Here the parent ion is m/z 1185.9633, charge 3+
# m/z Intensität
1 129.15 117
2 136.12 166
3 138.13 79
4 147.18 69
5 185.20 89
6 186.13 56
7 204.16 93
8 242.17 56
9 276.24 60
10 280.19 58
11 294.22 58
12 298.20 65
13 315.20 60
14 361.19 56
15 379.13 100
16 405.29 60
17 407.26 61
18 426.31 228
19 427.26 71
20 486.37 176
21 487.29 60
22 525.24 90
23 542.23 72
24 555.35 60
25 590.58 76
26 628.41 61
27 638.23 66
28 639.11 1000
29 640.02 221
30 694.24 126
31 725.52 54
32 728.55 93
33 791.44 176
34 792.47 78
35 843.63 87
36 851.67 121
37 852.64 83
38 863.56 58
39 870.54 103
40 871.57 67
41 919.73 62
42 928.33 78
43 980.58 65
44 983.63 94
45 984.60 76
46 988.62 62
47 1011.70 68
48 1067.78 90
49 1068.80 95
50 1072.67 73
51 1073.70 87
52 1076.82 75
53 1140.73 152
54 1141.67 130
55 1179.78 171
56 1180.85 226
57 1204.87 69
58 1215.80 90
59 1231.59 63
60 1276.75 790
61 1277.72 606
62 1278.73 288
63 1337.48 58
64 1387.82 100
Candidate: QSYYLQTQDPIKLFEPSLQPPVIQQQPLEK (confidence 90%)
Elemental formula: C164H255N39O49
Monoisotopic mass: 3554.8661 Da
Mass error: +0.6 ppm
Intensity explained: 55%
Bond coverage: 12 of 29
Protein's organism: Mus musculus
Measured neutral mass: 3554.868 Da
Residues whose order the peaks leave open: Q1-Y3, L5-F14, P16-L18, P21-V22, P27-L28
Assignments:
y11^2: 639.11
y11: 1276.75
y11+i: 1277.72
y4: 486.37
y10: 1179.78
Y immonium: 136.12
b19^2: 1140.73
y15^2: 851.67
y1-H2O: 129.15
y7: 870.54
b3: 379.13
y8: 983.63
b18-H2O^2: 1067.78
b4-NH3: 525.24
y10^2: 590.58
b18^2: 1076.82
b4: 542.23
y1: 147.18
y7+i: 871.57
y17-H2O^2: 980.58
y2: 276.24
y4+i: 487.29
b14^2: 863.56
b3-H2O: 361.19
y6-NH3: 725.52

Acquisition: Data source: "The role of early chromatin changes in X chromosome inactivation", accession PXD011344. The sample originates from Mus musculus. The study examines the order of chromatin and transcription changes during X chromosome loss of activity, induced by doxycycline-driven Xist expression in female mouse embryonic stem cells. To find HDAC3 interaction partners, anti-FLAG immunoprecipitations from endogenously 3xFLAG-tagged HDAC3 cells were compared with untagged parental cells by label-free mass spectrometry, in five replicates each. Conditions of this sample: strain: TX1072 female embryonic stem cell line or derived clone; material: embryonic stem cell nuclear extract; extract: anti-FLAG immunoprecipitation, on-bead digest. Proteolysis: trypsin. Fragmentation: HCD; instrument: Orbitrap Fusion. Fragment tolerance: 0.5 m/z.